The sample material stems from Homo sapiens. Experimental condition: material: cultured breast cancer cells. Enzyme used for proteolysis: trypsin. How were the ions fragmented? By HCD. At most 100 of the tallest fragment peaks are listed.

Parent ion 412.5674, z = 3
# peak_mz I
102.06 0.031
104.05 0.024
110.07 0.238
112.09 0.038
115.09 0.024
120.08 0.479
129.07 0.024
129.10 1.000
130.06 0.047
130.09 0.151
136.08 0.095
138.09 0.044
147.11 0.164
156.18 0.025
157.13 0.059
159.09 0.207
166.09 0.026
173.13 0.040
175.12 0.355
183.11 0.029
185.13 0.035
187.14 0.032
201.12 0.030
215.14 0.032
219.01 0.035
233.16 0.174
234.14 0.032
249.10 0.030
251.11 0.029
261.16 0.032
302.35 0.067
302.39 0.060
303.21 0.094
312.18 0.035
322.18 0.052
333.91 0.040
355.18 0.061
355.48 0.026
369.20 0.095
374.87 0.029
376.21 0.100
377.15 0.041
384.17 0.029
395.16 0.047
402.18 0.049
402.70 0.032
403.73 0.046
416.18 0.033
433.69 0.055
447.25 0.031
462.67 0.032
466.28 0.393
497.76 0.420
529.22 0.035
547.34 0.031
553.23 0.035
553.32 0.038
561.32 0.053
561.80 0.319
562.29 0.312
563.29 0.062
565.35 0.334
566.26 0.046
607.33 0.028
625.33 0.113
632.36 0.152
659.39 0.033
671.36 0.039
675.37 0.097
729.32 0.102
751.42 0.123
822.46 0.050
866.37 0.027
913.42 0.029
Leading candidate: LKGDAWVYKR (very high, 99%)
Modified residues: none
Error: -1.5 ppm
Matched intensity: 35%
Cleavages seen: 8 of 9
Order not shown by the fragments: G3-D4
Peak annotations: y(1) = 175.12 | y(2) = 303.21 | y(3) = 466.28 | y(4) = 565.35 | y(5) = 751.42 | y(5) 2+ = 376.21 | y(6) = 822.46 | y(8) 2+ = 497.76 | y(9) 2+ = 561.80 | y(9) 3+ = 374.87 | b(6) = 671.36 | y(4)-H2O = 547.34 | immonium R-NH3 = 112.09 | immonium Y = 136.08 | immonium W = 159.09